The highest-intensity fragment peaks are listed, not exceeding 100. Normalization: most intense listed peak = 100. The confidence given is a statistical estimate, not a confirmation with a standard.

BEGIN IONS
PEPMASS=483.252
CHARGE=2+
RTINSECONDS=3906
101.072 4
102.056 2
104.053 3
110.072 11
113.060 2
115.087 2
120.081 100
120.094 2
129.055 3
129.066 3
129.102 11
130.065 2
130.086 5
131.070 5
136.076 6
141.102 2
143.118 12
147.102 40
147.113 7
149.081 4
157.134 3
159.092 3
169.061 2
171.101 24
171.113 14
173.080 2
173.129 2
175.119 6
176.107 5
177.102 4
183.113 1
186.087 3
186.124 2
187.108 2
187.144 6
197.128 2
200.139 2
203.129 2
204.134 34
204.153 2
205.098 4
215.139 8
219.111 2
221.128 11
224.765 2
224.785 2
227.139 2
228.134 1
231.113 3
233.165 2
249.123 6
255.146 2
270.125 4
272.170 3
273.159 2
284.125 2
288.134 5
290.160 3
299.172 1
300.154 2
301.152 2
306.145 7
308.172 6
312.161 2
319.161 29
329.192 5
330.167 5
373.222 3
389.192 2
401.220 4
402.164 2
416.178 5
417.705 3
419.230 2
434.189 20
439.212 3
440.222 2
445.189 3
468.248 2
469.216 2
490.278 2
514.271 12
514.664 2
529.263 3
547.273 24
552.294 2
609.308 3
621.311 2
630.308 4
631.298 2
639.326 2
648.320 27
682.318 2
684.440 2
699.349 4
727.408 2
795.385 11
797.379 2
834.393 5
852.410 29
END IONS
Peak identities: 147.113 (y1), 204.134 (y2), 319.161 (y3), 434.189 (y4), 547.273 (y5), 648.320 (y6), 795.385 (y7), 852.410 (y8), 171.113 (b2), 419.230 (b4), 129.102 (y1-H2O), 130.086 (y1-NH3), 186.124 (y2-H2O), 187.108 (y2-NH3), 301.152 (y3-H2O), 416.178 (y4-H2O), 529.263 (y5-H2O), 630.308 (y6-H2O), 631.298 (y6-NH3), 389.192 (y7-H2O 2+), 834.393 (y8-H2O), 417.705 (y8-H2O 2+), 401.220 (b4-H2O), 143.118 (a2), 177.102 (internal-GF-CO), 187.144 (internal-TL-CO), 197.128 (internal-TL-H2O), 205.098 (internal-GF), 215.139 (internal-TL), 221.128 (internal-FT-CO), 231.113 (internal-FT-H2O), 249.123 (internal-FT), 288.134 (internal-GFT-H2O), 306.145 (internal-GFT), 330.167 (internal-TLD), 120.081 (imm. F)
First choice: LGFTLDN[Deamidated]GK, probability 99%
Formula: C43H68N10O15
Explained intensity: 64%
Bond coverage: 8 of 8
Measured neutral mass: 964.489 Da
Residues whose order the peaks leave open: none

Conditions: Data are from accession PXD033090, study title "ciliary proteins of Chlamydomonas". Material from Chlamydomonas reinhardtii was analysed. The sample: strain: 21gr (CC-1690, mt+); genotype: wild type; material: cilia. Enzyme: trypsin. Data were collected with HCD fragmentation on Q Exactive HF.